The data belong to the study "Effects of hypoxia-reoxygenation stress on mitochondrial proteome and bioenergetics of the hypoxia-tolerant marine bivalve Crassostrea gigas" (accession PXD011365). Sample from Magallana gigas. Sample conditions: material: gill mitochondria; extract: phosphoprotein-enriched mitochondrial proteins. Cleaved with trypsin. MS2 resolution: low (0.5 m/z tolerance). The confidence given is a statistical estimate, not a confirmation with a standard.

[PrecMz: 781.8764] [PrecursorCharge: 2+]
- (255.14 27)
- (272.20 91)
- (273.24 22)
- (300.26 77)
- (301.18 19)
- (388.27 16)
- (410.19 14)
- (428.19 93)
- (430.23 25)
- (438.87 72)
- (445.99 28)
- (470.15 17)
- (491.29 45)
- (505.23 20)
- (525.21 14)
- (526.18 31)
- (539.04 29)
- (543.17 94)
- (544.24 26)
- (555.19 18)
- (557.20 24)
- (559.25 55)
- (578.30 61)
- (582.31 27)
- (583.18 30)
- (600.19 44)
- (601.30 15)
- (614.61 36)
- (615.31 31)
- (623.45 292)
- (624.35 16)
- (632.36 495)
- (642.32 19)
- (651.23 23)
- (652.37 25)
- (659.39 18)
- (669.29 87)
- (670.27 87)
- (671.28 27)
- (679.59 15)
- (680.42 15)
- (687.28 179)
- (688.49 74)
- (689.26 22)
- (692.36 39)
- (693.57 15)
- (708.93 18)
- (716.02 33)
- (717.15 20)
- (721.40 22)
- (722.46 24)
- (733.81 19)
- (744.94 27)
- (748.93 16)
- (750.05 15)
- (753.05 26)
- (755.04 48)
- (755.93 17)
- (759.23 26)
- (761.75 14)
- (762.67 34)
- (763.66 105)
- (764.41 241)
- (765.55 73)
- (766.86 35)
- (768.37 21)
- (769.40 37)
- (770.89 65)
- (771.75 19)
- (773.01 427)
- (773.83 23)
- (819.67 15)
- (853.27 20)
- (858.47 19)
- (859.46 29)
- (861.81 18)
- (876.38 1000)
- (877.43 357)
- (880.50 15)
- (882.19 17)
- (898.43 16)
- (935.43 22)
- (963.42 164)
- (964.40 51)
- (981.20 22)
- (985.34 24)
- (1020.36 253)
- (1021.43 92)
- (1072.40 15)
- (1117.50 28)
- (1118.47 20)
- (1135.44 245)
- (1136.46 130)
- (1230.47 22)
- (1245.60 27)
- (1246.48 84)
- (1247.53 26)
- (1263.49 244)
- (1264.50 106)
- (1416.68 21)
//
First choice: WIQDGSPSNSGTSVK
Match confidence: 99%
Mods: none; Theoretical neutral mass: 1561.7372 Da; Precursor error: +0.6 ppm; Backbone bonds with an ion: 10 of 14; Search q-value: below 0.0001; Precursor neutral mass: 1561.738 Da; Stretches of unproven order: W1-I2, P7-S8, G11-T12, S13-V14
Fragment annotation:
y5+: 491.29
y6+: 578.30
y7+: 692.36
y9+: 876.38
y9++: 438.87
y10+: 963.42
y11+: 1020.36
y12+: 1135.44
y13+: 1263.49
y13++: 632.36
b2+: 300.26
b3+: 428.19
b4+: 543.17
b5+: 600.19
b6+: 687.28
b9+: 985.34
b10+: 1072.40
b12+: 1230.47
b14+: 1416.68
y9-NH3+: 859.46
y12-H2O+: 1117.50
y13-H2O+: 1245.60
y13-NH3+: 1246.48
y13-H2O++: 623.45
b4-NH3+: 526.18
b5-H2O+: 582.31
b5-NH3+: 583.18
b6-H2O+: 669.29
b6-NH3+: 670.27
b8-H2O+: 853.27
a2+: 272.20
p-H2O++: 773.01
b4+ isotope: 544.24
b5+ isotope: 601.30
b6-NH3+ isotope: 671.28
y9+ isotope: 877.43
y10+ isotope: 964.40
y11+ isotope: 1021.43
y12+ isotope: 1136.46
y13-NH3+ isotope: 1247.53
y13+ isotope: 1264.50